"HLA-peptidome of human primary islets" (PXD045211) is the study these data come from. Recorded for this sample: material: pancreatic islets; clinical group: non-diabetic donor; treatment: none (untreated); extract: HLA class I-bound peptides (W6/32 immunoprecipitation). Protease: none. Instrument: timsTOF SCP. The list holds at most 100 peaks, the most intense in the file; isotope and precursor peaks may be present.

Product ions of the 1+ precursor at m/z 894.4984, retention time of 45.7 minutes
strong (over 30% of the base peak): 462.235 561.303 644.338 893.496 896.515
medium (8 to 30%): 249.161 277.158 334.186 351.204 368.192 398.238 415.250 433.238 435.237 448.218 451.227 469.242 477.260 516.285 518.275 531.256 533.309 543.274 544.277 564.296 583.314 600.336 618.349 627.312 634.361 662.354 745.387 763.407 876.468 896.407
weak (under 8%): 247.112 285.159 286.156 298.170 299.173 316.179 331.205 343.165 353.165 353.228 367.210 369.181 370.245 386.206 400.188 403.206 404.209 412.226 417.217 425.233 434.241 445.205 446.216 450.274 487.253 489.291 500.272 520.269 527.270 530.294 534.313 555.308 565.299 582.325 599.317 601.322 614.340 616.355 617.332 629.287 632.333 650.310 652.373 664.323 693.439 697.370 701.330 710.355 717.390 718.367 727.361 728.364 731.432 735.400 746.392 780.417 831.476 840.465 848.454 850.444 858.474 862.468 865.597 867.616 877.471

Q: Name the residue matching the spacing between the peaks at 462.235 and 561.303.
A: The spacing of 99.068 matches valine (V), whose residue mass is 99.068.

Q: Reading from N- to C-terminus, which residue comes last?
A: Leucine or isoleucine, written L/I.

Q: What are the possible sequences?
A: YLGQVTTI - confident

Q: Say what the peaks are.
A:
* 618.349 = y6
* 731.432 = y7
* 277.158 = b2
* 334.186 = b3
* 462.235 = b4
* 561.303 = b5
* 662.354 = b6
* 763.407 = b7
* 415.250 = y4-H2O
* 600.336 = y6-H2O
* 601.322 = y6-NH3
* 445.205 = b4-NH3
* 644.338 = b6-H2O
* 745.387 = b7-H2O
* 249.161 = a2
* 434.241 = a4
* 533.309 = a5
* 634.361 = a6
* 735.400 = a7
* 876.468 = precursor-H2O
* 285.159 = internal GQV
* 299.173 = internal LGQ
* 386.206 = internal GQVT
* 398.238 = internal LGQV
* 446.216 = b4-NH3 13C
* 534.313 = a5 13C
* 746.392 = b7-H2O 13C
* 877.471 = precursor-H2O 13C

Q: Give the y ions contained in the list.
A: y6 and y7.